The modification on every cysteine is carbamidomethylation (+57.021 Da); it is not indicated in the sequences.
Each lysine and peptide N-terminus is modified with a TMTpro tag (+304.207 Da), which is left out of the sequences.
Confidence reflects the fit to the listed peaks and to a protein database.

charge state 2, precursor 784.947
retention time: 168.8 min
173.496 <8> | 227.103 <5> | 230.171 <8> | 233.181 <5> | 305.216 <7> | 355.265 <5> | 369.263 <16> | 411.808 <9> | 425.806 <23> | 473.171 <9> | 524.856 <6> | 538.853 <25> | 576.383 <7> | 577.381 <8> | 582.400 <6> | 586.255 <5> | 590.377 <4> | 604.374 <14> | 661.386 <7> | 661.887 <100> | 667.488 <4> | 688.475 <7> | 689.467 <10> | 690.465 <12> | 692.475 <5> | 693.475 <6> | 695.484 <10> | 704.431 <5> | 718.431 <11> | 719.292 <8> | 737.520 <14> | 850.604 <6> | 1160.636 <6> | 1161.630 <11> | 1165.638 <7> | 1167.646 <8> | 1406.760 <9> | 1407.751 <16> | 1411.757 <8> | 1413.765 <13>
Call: KLPEMDID
Assignment confidence: confident, 99%
Formula: C57[13C]14H119N11[15N]4O21S
Monoisotopic mass: 1567.8777 Da
Intensity explained: 44%
Bonds covered: 6 of 7
Source protein: Heat shock 70 kDa protein 4 (Hspa4, Q61316)
Observed mass: 1567.879 Da
Explained peaks: tag ion = 305.216 | internal PEMD = 473.171 | b4++ = 538.853 | internal PEMDI = 586.255 | b5++ = 604.374 | b6++ = 661.887 | b7++ = 718.431 | y6 = 719.292 | b1 = 737.520 | b2 = 850.604

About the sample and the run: This sample is of Mus musculus origin. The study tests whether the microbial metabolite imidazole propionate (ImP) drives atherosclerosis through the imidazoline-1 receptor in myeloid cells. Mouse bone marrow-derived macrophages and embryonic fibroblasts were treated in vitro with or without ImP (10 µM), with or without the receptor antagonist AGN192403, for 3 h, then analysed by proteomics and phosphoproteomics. The sample was digested using trypsin. These are HCD spectra acquired on Orbitrap Fusion.